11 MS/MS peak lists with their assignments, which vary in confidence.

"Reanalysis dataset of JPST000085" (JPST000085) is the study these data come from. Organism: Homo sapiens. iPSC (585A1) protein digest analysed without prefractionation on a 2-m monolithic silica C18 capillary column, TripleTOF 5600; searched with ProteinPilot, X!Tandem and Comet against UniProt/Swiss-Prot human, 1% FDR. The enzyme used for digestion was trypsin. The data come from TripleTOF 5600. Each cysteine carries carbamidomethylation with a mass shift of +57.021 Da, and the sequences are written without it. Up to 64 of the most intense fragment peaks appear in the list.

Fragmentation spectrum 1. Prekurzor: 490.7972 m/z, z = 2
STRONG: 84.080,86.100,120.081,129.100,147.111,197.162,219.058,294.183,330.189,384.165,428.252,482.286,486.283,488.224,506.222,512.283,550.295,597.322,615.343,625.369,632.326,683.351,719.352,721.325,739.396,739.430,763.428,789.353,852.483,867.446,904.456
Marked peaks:
* 147.11 = y1+ +K
* 294.18 = y2+ +F
* 512.28 = y4+ +FA
* 625.37 = y5+ +I
* 739.40 = y7+ +GG
* 852.48 = y8+ +I
* 129.10 = y1-H2O+
* 482.29 = parent-NH3++
* 84.08 = imm(K-NH3)
* 120.08 = imm(F)
Candidate sequences: {"KIGGIFAFK": "90%"}
Share of listed intensity explained: 47% | Bond coverage: 6 of 8 | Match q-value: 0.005

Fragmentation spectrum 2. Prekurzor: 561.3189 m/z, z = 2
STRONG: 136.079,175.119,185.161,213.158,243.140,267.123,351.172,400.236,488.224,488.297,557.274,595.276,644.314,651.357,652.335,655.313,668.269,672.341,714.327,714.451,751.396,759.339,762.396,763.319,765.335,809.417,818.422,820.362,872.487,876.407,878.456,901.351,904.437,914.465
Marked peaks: none
Candidate sequences: no peptide assigned

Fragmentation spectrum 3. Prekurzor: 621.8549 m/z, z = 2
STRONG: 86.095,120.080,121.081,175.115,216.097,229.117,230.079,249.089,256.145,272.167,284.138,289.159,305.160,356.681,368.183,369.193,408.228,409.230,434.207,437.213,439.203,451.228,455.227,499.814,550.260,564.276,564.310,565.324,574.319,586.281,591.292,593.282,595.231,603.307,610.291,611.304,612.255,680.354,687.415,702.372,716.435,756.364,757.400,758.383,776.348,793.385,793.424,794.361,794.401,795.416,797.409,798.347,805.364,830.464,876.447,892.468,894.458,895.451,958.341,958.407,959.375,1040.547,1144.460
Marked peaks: none
Candidate sequences: no reliable match

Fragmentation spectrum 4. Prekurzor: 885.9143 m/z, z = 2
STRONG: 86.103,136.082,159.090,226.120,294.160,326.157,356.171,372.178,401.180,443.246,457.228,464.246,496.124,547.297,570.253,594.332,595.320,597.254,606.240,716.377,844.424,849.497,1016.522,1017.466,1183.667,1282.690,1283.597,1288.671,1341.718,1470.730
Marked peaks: none
Candidate sequences: not identified

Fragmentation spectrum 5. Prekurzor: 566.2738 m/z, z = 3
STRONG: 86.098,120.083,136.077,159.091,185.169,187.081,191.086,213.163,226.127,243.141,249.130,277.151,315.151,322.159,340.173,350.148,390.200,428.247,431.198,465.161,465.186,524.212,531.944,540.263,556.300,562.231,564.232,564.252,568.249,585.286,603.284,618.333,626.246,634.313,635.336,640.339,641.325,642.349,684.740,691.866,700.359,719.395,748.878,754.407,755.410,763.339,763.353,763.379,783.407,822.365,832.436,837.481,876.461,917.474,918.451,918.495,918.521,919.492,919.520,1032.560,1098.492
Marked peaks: none
Candidate sequences: no confident match

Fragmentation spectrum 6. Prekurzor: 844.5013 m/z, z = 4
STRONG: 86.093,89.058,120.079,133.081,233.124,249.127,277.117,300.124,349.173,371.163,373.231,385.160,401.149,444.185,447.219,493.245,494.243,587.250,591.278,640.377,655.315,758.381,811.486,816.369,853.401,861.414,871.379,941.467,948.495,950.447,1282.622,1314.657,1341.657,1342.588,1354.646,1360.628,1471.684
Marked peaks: none
Candidate sequences: no peptide assigned

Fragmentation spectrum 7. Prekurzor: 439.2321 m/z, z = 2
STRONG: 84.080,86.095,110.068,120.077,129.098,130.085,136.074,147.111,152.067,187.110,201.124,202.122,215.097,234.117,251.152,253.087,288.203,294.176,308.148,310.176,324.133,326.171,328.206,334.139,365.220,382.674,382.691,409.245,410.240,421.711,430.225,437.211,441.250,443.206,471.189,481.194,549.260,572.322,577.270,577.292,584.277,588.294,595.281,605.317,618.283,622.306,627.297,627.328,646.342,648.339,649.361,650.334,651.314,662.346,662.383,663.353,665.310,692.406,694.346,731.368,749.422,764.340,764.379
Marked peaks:
* 147.11 = y1+ +K
* 294.18 = y2+ +F
* 441.25 = y3+ +F
* 764.38 = y6+ +HDA
* 382.69 = y6++
* 251.15 = b2+ +LH
* 437.21 = b4+ +DA
* 584.28 = b5+ +F
* 130.09 = y1-NH3+
* 430.23 = parent-H2O++
* 84.08 = imm(K-NH3)
* 86.10 = imm(L/I)
Candidate sequences: {"LHDAFFK": "60%", "something else": "40%"}

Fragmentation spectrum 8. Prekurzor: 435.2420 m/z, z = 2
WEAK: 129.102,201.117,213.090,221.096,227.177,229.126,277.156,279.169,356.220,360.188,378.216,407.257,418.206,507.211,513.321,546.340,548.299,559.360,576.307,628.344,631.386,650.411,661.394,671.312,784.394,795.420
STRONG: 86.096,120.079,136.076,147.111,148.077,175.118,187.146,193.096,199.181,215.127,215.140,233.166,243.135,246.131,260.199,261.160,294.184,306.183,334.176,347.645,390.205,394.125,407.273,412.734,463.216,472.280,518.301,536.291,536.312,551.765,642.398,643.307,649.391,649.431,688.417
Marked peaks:
* 147.11 = y1+ +K
* 260.20 = y2+ +L
* 407.27 = y3+ +F
* 536.31 = y4+ +E
* 277.16 = b2+ +YL
* 334.18 = b3+ +G
* 463.22 = b4+ +E
* 129.10 = y1-H2O+
* 518.30 = y4-H2O+
* 576.31 = y5-NH3+
* 688.42 = y6-H2O+
* 306.18 = a3+
* 390.21 = int. EFL
* 86.10 = imm(L/I)
* 120.08 = imm(F)
* 136.08 = imm(Y)
Candidate sequences: {"YLGEFLK": "50%", "something else": "50%"}

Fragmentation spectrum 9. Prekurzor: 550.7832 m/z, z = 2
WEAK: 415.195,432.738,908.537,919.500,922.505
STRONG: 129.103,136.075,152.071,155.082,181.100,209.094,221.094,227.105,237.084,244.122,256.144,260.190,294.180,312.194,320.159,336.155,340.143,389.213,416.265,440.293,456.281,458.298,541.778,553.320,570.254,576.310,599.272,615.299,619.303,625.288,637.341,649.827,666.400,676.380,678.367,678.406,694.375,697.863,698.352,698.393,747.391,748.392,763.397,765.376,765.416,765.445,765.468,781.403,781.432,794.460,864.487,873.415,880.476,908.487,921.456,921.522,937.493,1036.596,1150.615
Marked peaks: none
Candidate sequences: unknown

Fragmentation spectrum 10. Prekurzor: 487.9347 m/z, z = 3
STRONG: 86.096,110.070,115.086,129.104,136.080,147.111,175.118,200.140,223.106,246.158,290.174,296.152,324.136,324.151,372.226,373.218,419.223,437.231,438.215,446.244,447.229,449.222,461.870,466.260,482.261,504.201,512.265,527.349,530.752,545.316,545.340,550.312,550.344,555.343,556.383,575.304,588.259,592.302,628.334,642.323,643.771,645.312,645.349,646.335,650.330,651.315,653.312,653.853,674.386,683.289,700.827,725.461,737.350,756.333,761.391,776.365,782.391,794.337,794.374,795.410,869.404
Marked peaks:
* 147.11 = y1+ +K
* 372.23 = y3+ +PQ
* 650.33 = y5+ +YD
* 737.35 = y6+ +S
* 794.37 = y7+ +G
* 575.30 = y10++ +ELL
* 200.14 = b2+ +AK
* 555.34 = b5+ +IEL
* 725.46 = b7+ +LG
* 129.10 = y1-H2O+
* 776.37 = y7-H2O+
* 482.26 = parent-NH3+++
* 86.10 = imm(L/I)
Candidate sequences: {"AKIELLGSYDPQK": "90%"}
Share of listed intensity explained: 26% | Bond coverage: 8 of 12 | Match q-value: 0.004

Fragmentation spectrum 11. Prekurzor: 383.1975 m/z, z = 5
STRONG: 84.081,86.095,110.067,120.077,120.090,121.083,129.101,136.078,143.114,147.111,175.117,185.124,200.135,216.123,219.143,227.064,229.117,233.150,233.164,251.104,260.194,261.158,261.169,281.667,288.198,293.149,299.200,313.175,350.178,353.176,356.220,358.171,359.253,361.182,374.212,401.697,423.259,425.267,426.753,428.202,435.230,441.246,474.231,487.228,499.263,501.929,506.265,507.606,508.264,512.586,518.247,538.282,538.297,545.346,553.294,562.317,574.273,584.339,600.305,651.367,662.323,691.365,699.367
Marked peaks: none
Candidate sequences: unidentified